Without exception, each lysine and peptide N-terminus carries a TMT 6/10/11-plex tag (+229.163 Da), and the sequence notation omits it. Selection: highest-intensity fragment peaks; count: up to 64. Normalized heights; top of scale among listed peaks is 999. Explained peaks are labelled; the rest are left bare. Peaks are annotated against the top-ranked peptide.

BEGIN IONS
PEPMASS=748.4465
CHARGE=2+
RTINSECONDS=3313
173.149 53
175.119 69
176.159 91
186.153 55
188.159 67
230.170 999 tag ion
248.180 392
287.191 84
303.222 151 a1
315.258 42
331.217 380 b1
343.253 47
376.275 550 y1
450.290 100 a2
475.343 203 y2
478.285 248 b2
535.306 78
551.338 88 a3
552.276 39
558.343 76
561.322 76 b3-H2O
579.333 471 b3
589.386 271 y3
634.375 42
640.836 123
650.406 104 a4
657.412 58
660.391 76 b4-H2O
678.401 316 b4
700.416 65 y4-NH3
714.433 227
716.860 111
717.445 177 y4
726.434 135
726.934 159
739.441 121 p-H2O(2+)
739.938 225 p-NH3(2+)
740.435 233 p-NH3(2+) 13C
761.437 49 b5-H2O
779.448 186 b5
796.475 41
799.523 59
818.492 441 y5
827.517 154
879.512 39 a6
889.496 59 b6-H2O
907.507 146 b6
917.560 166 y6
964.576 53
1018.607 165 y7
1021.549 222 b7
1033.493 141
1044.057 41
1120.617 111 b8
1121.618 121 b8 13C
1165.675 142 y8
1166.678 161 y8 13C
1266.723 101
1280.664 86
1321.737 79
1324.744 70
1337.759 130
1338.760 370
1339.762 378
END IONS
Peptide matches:
  TFTVTQNVK: almost certain, 99%
Molecular formula: C62[13C]8H116N14[15N]2O19; Precursor mass error: -1.8 ppm; Backbone bonds with an ion: 8 of 8; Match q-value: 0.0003; Protein: Nuclear protein MDM1 (Dmel\CG17816, A8JQV3); Precursor neutral mass: 1494.878 Da; Stretches of unproven order: none

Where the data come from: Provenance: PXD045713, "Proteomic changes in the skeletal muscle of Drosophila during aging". This sample is of Drosophila melanogaster origin. Recorded for this sample: run type: fraction series; strain: w1118; material: thorax (skeletal muscle), male; mixed conditions: age 1 week and 8 weeks; fraction: 3. The proteins were cleaved with trypsin. The instrument was Orbitrap Fusion, and the fragmentation method was HCD.